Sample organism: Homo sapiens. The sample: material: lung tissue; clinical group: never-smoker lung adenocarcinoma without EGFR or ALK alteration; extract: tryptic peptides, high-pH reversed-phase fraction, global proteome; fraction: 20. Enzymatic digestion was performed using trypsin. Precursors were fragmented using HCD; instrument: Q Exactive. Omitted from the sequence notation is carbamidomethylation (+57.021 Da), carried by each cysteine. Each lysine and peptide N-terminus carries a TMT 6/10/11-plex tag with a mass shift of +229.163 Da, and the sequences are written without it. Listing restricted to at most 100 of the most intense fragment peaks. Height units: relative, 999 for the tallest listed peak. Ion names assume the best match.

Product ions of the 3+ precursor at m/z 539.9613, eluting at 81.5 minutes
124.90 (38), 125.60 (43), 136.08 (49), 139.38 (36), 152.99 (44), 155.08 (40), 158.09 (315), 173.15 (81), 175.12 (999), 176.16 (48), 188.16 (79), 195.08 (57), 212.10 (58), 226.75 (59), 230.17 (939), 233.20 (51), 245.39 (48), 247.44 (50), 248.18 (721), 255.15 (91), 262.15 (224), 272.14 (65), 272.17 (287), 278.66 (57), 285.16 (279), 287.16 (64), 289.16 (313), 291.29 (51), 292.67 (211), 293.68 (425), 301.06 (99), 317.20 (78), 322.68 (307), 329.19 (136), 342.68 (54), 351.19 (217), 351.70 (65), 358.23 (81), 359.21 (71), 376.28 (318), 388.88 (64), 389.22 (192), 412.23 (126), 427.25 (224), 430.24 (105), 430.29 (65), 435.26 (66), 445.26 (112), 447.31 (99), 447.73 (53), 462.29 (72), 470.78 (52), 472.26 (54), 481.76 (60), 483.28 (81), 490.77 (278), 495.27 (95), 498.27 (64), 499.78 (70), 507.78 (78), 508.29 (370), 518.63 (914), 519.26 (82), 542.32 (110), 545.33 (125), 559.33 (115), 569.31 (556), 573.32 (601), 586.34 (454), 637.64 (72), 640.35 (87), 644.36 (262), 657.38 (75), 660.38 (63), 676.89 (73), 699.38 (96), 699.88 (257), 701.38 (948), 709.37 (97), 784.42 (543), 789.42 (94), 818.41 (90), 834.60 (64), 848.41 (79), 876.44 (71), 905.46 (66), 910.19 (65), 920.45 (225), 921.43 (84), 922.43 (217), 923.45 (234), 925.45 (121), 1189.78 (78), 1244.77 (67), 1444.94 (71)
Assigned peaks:
175.12: y1
586.34: y5
293.68: y5++
657.38: y6
329.19: y6++
358.23: b2
445.26: b3
573.32: b4
644.36: b5
701.38: b6
848.41: b7
158.09: y1-NH3
472.26: y4-NH3
569.31: y5-NH3
285.16: y5-NH3++
640.35: y6-NH3
427.25: b3-H2O
784.42: b7-CH4SO
545.33: a4
518.63: p-CH4SO+++
412.23: internal PGTR
230.17: tag ion
Peptide: GASQAGM[Oxidation]LAPGTRR
Est. probability: 99%
Elemental formula: C63[13C]4H117N22[15N]O21S
Matched intensity: 50%
Cleavages seen: 9 of 13
Protein: Calponin-3 (CNN3, Q15417)
Measured neutral mass: 1616.862 Da
Order not shown by the fragments: G1-A2, P10-R13